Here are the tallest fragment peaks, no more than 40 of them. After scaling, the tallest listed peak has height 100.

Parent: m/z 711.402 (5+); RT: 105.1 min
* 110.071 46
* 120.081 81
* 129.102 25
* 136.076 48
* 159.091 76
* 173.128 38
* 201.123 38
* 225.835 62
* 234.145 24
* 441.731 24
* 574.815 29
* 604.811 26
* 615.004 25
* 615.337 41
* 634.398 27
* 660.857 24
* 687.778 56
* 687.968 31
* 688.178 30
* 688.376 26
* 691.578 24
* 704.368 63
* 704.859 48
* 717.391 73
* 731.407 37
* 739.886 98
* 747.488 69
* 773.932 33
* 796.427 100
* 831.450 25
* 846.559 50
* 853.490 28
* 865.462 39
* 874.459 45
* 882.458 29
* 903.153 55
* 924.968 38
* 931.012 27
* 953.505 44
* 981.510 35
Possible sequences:
1. RPIVPALVPESLQEQIQSNFIIVIHPGSTTLR [0.60]
Precursor neutral mass: 3551.974 Da
Fragment assignments:
731.407 y7
903.153 y24(3+)
634.398 b6
747.488 b7
846.559 b8
110.071 imm. H
120.081 imm. F

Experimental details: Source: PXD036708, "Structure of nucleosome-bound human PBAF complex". In terms of species, the sample is from Homo sapiens. Sample conditions: strain: Expi293F; material: purified recombinant PBAF complex bound to acetylated nucleosome; treatment: DSS cross-linking with ADP-BeF3. Digestion enzyme: trypsin. Instrument: Q Exactive (fragmentation by HCD).